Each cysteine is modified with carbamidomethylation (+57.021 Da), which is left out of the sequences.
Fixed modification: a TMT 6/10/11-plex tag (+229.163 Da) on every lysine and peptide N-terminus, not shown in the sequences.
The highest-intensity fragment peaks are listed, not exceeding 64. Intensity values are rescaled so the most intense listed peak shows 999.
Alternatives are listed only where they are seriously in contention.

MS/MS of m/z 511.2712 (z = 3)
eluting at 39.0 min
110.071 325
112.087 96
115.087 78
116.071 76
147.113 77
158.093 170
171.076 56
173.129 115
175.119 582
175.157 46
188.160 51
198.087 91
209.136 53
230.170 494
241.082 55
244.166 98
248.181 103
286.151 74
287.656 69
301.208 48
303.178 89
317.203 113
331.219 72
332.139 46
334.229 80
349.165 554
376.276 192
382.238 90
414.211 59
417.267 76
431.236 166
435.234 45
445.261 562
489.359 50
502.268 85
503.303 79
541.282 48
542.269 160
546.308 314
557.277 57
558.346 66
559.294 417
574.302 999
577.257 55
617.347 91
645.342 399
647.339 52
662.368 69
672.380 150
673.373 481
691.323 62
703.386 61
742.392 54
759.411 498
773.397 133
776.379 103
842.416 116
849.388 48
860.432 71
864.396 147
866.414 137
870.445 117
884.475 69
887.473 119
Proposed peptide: SQEAQSLQQQR, probability 99%
PTMs: only the fixed ones | Elemental formula: C59[13C]4H107N20[15N]O23 | Monoisotopic mass: 1530.7953 Da | Mass error: -2.3 ppm | Backbone bonds with an ion: 10 of 10 | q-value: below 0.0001 | Protein's organism: Homo sapiens | Stretches of unproven order: none
Fragment matches: 112.087 [Imm-R-NH3]; 158.093 [y1-NH3]; 175.119 [y1]; 230.170 [cleaved tag]; 286.151 [y2-NH3]; 303.178 [y2]; 317.203 [b1]; 414.211 [y3-NH3]; 417.267 [a2]; 431.236 [y3]; 435.234 [y7-H2O++]; 445.261 [b2]; 541.282 [y4-H2O]; 542.269 [y4-NH3]; 546.308 [a3]; 557.277 [b3-NH3]; 559.294 [y4]; 574.302 [b3]; 617.347 [a4]; 645.342 [b4]; 672.380 [y5]; 759.411 [y6]; 773.397 [b5]; 842.416 [b6-H2O]; 860.432 [b6]; 870.445 [y7-NH3]; 887.473 [y7]

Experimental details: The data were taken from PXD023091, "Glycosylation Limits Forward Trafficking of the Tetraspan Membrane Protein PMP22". Sampled organism(s): Homo sapiens. Sample conditions: strain: HEK293; material: cell lysate; treatment: anti-myc co-immunoprecipitation (PMP22 bait); extract: anti-myc immunoprecipitate; method: TMT 6-plex, MudPIT LC-MS/MS. The sample was digested using trypsin. Precursors were fragmented using HCD.